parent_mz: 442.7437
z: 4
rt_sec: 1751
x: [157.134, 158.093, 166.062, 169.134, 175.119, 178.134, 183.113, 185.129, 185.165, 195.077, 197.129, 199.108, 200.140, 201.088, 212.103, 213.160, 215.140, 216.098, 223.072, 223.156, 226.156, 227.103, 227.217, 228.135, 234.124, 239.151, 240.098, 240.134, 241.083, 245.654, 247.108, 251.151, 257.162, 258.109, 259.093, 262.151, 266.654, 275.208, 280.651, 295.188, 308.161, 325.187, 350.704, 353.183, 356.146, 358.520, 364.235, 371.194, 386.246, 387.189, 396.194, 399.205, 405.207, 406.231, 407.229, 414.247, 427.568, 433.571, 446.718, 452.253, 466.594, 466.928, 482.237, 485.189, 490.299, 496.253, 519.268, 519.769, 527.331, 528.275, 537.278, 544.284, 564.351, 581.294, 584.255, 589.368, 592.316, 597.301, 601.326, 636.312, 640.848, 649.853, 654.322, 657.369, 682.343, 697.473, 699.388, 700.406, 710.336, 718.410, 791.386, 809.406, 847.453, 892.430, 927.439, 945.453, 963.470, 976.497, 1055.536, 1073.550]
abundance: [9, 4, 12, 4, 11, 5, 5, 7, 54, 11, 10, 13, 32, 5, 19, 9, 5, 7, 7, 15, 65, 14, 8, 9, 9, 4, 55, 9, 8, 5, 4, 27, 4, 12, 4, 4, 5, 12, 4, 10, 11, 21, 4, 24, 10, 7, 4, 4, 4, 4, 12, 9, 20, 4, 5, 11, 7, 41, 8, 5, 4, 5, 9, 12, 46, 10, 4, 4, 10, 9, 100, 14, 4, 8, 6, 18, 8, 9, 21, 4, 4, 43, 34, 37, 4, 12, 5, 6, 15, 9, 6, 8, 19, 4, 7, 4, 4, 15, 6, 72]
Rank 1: EQIVPKPEEEVSQKK, secure, 99%
PTMs: none; Precursor mass error: +2.4 ppm; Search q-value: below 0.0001; Observed mass: 1766.946 Da
Fragment ions:
mz,ion
185.165,internal IV-28
197.129,y(5)^3+
199.108,internal PE-28
213.160,internal IV
216.098,internal SQ
226.156,internal PK
227.103,internal PE
240.098,b(2)-18
241.083,b(2)-17
245.654,y(4)^2+
257.162,internal QK
258.109,b(2)
259.093,internal EE
275.208,y(2)
295.188,y(5)^2+
350.704,y(6)-18^2+
353.183,b(3)-18
356.146,internal PEE
358.520,y(9)^3+
371.194,b(3)
433.571,y(11)^3+
452.253,b(4)-18
466.594,y(12)^3+
466.928,y(12)^3+ 13C
485.189,internal PEEE
490.299,y(4)
528.275,y(9)-18^2+
537.278,y(9)^2+
581.294,b(10)-18^2+
584.255,internal PEEEV
589.368,y(5)
592.316,y(10)-18^2+
601.326,y(10)^2+
640.848,y(11)-18^2+
649.853,y(11)^2+
699.388,y(12)^2+
700.406,y(6)-18
710.336,internal PKPEEE
718.410,y(6)
847.453,y(7)
976.497,y(8)
1055.536,y(9)-18
1073.550,y(9)

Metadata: Sample: Danio rerio. Digestion protease: trypsin. Precursors were fragmented using HCD.